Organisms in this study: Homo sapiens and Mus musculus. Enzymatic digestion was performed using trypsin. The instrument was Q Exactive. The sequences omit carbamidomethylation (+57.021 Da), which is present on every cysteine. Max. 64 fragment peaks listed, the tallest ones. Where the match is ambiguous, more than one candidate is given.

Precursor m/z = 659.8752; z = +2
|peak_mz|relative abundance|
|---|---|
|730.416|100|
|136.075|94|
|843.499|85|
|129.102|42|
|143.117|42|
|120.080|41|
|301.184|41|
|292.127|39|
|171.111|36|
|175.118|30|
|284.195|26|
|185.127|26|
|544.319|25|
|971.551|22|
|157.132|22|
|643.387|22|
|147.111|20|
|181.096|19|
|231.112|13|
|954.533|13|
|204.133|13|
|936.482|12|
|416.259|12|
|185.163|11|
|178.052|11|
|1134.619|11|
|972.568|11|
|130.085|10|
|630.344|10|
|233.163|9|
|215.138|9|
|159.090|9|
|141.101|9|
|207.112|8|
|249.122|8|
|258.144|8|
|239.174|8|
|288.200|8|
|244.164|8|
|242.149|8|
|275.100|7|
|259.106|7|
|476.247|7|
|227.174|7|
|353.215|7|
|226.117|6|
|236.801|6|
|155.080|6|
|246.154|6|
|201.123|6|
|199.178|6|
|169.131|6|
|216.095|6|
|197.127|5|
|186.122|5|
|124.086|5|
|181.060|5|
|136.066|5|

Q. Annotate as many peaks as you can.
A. 175.12 is y1; 246.15 is y2; 416.26 is y4; 544.32 is y5; 643.39 is y6; 730.42 is y7; 843.50 is y8; 971.55 is y9; 1134.62 is y10; 185.13 is b2; 476.25 is b4; 954.53 is y9-NH3; 157.13 is a2; 143.12 is int GL-CO; 171.11 is int GL; 201.12 is int LS; 242.15 is int QL; 292.13 is int YQ; 136.08 is immonium Y

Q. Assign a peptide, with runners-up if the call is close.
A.
1. IAYQLSVQGLAR (prob. 99%)

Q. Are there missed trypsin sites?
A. No missed cleavages.

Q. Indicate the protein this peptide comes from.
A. Obscurin (OBSCN, Q5VST9, Homo sapiens), residues 785 to 796.

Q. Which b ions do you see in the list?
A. b2 and b4.